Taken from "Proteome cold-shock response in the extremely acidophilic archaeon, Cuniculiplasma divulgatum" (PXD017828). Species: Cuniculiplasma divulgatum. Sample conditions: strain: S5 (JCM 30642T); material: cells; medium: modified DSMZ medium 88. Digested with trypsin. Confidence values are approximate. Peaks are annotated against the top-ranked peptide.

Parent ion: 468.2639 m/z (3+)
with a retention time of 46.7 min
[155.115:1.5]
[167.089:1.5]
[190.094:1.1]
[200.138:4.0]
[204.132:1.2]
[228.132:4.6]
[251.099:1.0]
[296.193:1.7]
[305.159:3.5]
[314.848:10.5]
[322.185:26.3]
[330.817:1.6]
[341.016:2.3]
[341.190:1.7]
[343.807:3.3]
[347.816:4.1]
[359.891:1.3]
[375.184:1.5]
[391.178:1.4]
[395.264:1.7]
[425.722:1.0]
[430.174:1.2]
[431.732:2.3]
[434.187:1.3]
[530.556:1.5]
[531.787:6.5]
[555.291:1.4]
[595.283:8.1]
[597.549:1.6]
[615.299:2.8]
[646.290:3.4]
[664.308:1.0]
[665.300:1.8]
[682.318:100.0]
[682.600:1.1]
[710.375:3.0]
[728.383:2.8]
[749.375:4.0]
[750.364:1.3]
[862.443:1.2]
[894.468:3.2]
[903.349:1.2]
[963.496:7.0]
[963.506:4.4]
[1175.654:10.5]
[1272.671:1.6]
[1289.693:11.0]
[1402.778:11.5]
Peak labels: 204.132 (y_2), 341.190 (y_3), 555.291 (y_5), 749.375 (y_7), 375.184 (y_7++), 862.443 (y_8), 431.732 (y_8++), 963.496 (y_9), 531.787 (y_10++), 1175.654 (y_11), 1289.693 (y_12), 228.132 (b_2), 1272.671 (y_12-NH3), 200.138 (a_2), 1402.778 (parent)
Best hit: INLVTIGHVDHGK
Confidence: high
Mods: none | Calculated monoisotopic mass: 1401.7728 Da | Mass error: -2.1 ppm | Backbone bonds with an ion: 9 of 12 | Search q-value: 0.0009 | Source protein: Elongation factor 1-alpha (tuf, A0A1N5VKZ6) | Protein positions: 8-20 | Organism: Cuniculiplasma divulgatum | Neutral mass: 1401.770 Da | Peptide ends: one end was not made by the enzyme | Residues whose order the peaks leave open: G7-H8, V9-D10, G12-K13